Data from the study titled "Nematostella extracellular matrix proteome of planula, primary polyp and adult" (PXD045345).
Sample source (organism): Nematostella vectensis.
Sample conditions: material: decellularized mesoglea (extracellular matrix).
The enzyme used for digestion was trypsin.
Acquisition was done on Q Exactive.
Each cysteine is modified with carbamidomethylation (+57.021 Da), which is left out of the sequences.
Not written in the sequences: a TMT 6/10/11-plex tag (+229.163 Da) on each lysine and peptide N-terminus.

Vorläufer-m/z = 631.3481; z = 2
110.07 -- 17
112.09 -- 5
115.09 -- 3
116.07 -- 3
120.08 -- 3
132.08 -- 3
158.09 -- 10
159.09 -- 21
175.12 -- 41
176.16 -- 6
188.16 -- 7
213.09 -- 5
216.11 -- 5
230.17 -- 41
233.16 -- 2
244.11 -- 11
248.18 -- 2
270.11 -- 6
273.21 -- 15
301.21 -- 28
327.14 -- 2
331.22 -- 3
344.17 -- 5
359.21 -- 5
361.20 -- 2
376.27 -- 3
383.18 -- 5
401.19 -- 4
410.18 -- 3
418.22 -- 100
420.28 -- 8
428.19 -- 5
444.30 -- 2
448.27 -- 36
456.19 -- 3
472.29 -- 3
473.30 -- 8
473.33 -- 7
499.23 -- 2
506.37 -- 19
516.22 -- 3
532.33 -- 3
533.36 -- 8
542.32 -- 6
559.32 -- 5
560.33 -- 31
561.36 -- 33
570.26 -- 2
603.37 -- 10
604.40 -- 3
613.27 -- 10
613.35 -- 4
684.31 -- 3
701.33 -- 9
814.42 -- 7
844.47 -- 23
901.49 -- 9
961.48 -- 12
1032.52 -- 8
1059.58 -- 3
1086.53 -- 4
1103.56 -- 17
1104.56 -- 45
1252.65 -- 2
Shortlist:
1. AFIAPDGWR [0.99]
Molecular formula: C57[13C]4H89N14[15N]O14
Precursor mass error: -0.1 ppm
Explained intensity: 65%
Cleavages seen: 6 of 8
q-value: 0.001
Taxon: Nematostella vectensis
Stretches of unproven order: A4-D6
Fragment assignments: 418.22 -> y3; 175.12 -> y1; 230.17 -> intact tag; 448.27 -> b2; 561.36 -> b3; 301.21 -> b1; 844.47 -> b6; 159.09 -> immonium W; 273.21 -> a1; 961.48 -> y8; 244.11 -> int GW; 158.09 -> y1-NH3; 613.27 -> y5-NH3; 901.49 -> b7; 701.33 -> y6; 420.28 -> a2; 533.36 -> a3; 814.42 -> y7; 270.11 -> int PDG; 213.09 -> int PD; 216.11 -> int GW-CO; 344.17 -> y2-NH3; 112.09 -> immonium R-NH3; 401.19 -> y3-NH3; 684.31 -> y6-NH3; 456.19 -> int PDGW; 516.22 -> y4-NH3; 120.08 -> immonium F; 361.20 -> y2